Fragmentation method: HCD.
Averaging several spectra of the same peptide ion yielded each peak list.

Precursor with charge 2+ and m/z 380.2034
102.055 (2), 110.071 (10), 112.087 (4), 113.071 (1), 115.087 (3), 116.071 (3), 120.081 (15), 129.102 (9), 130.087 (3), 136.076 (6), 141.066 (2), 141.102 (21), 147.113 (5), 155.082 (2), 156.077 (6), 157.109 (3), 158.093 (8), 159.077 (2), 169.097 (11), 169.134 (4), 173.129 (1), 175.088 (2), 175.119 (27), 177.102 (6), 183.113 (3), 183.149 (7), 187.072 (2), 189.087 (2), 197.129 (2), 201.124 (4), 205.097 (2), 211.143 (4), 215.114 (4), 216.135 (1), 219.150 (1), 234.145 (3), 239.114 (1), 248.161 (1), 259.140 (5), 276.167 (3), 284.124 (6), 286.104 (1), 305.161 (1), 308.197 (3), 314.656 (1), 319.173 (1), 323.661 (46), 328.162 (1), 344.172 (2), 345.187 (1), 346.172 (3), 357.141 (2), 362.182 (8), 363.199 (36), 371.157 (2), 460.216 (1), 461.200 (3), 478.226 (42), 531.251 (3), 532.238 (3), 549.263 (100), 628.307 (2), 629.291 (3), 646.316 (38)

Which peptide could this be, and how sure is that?
LPADSTR
Est. probability: 99%
Competing matches: none

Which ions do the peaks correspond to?
112.087 imm(R-NH3) | 141.102 PA-CO internal | 157.109 y1-H2O | 158.093 y1-NH3 | 159.077 AD-CO internal | 169.097 PA internal | 175.119 y1 | 183.149 a2 | 187.072 AD internal | 189.087 ST internal | 211.143 b2 | 259.140 y2-NH3 | 276.167 y2 | 284.124 PAD internal | 314.656 y6-H2O²⁺ | 323.661 y6²⁺ | 345.187 y3-H2O | 346.172 y3-NH3 | 363.199 y3 | 371.157 PADS internal | 460.216 y4-H2O | 461.200 y4-NH3 | 478.226 y4 | 531.251 y5-H2O | 532.238 y5-NH3 | 549.263 y5 | 628.307 y6-H2O | 629.291 y6-NH3 | 646.316 y6